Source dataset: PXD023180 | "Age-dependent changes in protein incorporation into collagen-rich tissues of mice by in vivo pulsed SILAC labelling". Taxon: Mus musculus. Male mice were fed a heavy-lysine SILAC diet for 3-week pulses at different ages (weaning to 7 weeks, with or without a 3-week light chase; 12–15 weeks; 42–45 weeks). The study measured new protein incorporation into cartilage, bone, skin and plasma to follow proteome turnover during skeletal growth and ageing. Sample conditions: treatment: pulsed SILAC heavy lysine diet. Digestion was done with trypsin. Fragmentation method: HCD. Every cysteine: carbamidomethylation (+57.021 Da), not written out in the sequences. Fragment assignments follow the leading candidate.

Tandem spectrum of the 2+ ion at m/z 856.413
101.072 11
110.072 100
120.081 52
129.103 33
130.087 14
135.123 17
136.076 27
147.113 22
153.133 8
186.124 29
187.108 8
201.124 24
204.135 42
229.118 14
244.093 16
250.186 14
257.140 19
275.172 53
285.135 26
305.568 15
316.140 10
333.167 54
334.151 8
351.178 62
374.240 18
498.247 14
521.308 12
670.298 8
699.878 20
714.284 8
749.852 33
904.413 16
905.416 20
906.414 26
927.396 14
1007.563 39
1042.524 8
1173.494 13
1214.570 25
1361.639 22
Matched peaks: 147.113 (y1), 204.135 (y2), 275.172 (y3), 374.240 (y4), 521.308 (y5), 1042.524 (y10), 1214.570 (y12), 1361.639 (y13), 749.852 (y14²⁺), 351.178 (b3), 498.247 (b4), 670.298 (b6), 927.396 (b9), 129.103 (y1-H2O), 130.087 (y1-NH3), 187.108 (y2-NH3), 333.167 (b3-H2O), 334.151 (b3-NH3), 1173.494 (b11-H2O), 186.124 (a2), 244.093 (int GDA), 257.140 (int HF-CO), 285.135 (int HF), 110.072 (immonium H), 120.081 (immonium F), 136.076 (immonium Y)
Leading candidate: NVHFGDAADYTFVAGK (90%)
Molecular formula: C78H110N20O24 | Calculated monoisotopic mass: 1710.8002 Da | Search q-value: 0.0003 | Protein match: Titin (Ttn, A2ASS6) | Location: 3035-3050 | Organism: Mus musculus | Measured neutral mass: 1710.811 Da